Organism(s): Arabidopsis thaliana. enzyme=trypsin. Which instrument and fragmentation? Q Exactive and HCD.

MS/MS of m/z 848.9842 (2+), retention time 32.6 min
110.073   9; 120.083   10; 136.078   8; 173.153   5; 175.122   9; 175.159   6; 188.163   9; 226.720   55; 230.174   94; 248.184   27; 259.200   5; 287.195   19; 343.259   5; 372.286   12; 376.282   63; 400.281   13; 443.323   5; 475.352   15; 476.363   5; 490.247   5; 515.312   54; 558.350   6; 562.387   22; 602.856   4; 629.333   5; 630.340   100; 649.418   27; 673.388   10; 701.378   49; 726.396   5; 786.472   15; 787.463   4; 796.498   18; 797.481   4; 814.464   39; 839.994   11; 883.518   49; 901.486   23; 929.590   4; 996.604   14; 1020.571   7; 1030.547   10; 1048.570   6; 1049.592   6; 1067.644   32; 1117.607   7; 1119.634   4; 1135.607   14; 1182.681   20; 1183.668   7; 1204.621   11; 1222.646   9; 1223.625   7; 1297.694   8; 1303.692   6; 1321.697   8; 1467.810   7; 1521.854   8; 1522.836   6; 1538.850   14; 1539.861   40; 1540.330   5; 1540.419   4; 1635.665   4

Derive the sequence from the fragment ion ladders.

Charge 2+ and m/z 848.9842 put the neutral mass of the precursor at 1695.954 Da.

Here is the y series, read from the C-terminus and starting from water plus a proton (19.018):
y1 376.282: +357.264 = K(+229.16)
y2 475.352: +99.070 = V
y3 562.387: +87.035 = S
y4 649.418: +87.031 = S
y5 796.498: +147.080 = F
y6 883.518: +87.020 = S
y7 996.604: +113.086 = L/I
y8 1067.644: +71.040 = A
y9 1182.681: +115.037 = D
y10 1297.694: +115.013 = D
Delta mass, final y ion to intact peptide (MH+): 399.27 = maybe A + V, or G + L/I, after taking off the terminal +229.16; order not shown

For the b series, read from the N-terminus and start from a proton (1.007):
b1 287.195: +286.188 = G with the terminal +229.16
b2 400.281: +113.086 = L/I
b3 515.312: +115.031 = D
b4 630.340: +115.028 = D
b5 701.378: +71.038 = A
b6 814.464: +113.086 = L/I
b7 901.486: +87.022 = S
b8 1048.570: +147.084 = F
b9 1135.607: +87.037 = S
b10 1222.646: +87.039 = S
b11 1321.697: +99.051 = V
The last b ion falls 357.25 short of MH+ minus water, which corresponds to K(+229.16)

The peptide that matches is [TMT6plex]-GLDDAISFSSVK[TMT6plex], with a calculated mass of 1695.945 Da. These steps cannot tell L from I.

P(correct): 0.90
Peak identities: {"imm. F": 120.08, "intact tag": 230.17, "a(1)": 259.20, "b(1)": 287.20, "a(2)": 372.29, "y(1)": 376.28, "b(2)": 400.28, "y(2)": 475.35, "y(2) isotope": 476.36, "b(3)": 515.31, "y(3)": 562.39, "b(4)": 630.34, "y(4)": 649.42, "a(5)": 673.39, "b(5)": 701.38, "a(6)": 786.47, "a(6) isotope": 787.46, "y(5)": 796.50, "b(6)": 814.46, "precursor-H2O++": 839.99, "y(6)": 883.52, "b(7)": 901.49, "y(7)": 996.60, "a(8)": 1020.57, "b(8)-H2O": 1030.55, "b(8)": 1048.57, "y(8)": 1067.64, "b(9)-H2O": 1117.61, "b(9)": 1135.61, "y(9)": 1182.68, "y(9) isotope": 1183.67, "b(10)-H2O": 1204.62, "b(10)": 1222.65, "y(10)": 1297.69, "b(11)-H2O": 1303.69, "b(11)": 1321.70}